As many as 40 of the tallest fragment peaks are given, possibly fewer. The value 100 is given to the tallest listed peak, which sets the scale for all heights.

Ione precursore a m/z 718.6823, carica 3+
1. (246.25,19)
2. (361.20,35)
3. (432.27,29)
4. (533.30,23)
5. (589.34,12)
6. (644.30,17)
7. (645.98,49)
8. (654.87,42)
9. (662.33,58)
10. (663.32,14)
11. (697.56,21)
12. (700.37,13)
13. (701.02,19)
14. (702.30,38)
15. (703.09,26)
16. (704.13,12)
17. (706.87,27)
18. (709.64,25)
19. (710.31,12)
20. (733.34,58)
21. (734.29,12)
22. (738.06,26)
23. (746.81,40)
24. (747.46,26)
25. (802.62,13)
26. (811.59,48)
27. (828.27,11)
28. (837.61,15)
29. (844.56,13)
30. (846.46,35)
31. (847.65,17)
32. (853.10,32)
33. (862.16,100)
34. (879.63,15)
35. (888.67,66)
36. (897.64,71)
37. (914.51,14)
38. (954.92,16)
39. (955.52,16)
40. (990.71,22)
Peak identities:
y2 +AR: 246.25
y3 +D: 361.20
y4 +A: 432.27
y5 +T: 533.30
y6 +E: 662.33
y7 +A: 733.34
y8 +L: 846.46
y13²⁺: 709.64
b13²⁺: 654.87
b15²⁺ +LA: 746.81
b16²⁺ +E: 811.59
b17²⁺ +T: 862.16
b18²⁺ +A: 897.64
b19²⁺ +D: 954.92
b20²⁺ +A: 990.71
y6-H2O: 644.30
y13-H2O²⁺: 700.37
b12-H2O²⁺: 589.34
b13-H2O²⁺: 645.98
b15-H2O²⁺: 738.06
b16-H2O²⁺: 802.62
b17-H2O²⁺: 853.10
b18-H2O²⁺: 888.67
y6 13C: 663.32
y7 13C: 734.29
y8 13C: 847.65
Interpretation: SHAASDAPEN[Deamidated]LTLLAETADAR, probability 80%

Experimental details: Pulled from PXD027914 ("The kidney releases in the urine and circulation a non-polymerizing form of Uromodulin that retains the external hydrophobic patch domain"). The sample under study is from Homo sapiens. Experimental condition: method: Orbitrap Fusion Lumos, trypsin digest, CID. Protein digestion was performed with trypsin. Frag. method: CID. MS2 resolution: low (0.5 m/z tolerance).